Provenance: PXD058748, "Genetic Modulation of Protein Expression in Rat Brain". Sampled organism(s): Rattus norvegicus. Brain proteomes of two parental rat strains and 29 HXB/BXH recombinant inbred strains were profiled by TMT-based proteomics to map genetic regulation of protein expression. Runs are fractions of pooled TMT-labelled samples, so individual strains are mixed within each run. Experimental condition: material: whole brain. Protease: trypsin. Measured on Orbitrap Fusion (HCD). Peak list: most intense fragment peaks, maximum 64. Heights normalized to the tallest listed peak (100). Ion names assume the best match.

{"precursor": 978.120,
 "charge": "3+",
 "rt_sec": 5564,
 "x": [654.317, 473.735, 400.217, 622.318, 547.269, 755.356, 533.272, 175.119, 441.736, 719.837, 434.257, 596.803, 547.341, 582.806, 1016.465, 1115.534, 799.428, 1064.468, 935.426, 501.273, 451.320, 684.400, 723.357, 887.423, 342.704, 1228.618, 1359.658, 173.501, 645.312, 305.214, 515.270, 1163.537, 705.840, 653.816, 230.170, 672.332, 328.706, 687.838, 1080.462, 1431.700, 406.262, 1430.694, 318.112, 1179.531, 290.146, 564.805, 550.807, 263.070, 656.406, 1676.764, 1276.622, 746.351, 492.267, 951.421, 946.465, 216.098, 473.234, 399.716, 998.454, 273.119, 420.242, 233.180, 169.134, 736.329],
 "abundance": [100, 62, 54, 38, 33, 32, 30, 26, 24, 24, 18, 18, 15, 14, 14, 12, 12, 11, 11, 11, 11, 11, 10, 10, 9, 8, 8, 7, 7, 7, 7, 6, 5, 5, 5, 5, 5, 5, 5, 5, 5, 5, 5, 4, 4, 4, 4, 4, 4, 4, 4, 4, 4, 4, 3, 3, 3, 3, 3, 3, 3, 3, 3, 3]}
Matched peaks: y1 +R 175.119; y2 +D 290.146; y8 935.426; y9 +E 1064.468; y10 +V 1163.537; y11 +L 1276.622; b1 +[TMTpro]-E 434.257; b2 +L 547.341; b3 +H 684.400; b3++ 342.704; b4 +D 799.428; b4++ 400.217; b5 +M[Oxidation] 946.465; b5++ 473.735; b6++ +F 547.269; b7++ +V 596.803; b8++ +D 654.317; b9++ +M 719.837; b10++ +A 755.356; y2-NH3 273.119; y12-CH4SO 1359.658; y13-CH4SO 1430.694; y15-CH4SO 1676.764; b10-H2O++ 746.351; a1 406.262; a3 656.406; int. SQ 216.098; int. DM[Oxidation] 263.070; int. DMA 318.112; cleaved tag 305.214; y13-CH4SO M+1 1431.700
Sequences that fit:
1) [TMTpro]-ELHDM[Oxidation]FVDMAM[Oxidation]LVESQGEMIDR: probable
2) [TMTpro]-ELHDM[Oxidation]FVDMAMLVESQGEM[Oxidation]IDR: unlikely
The doubt is over which residue is modified.
Protein: Syntaxin-1B (Stx1b, P61265); Location: 210-231; Protein's organism: Rattus norvegicus; Measured neutral mass: 2931.338 Da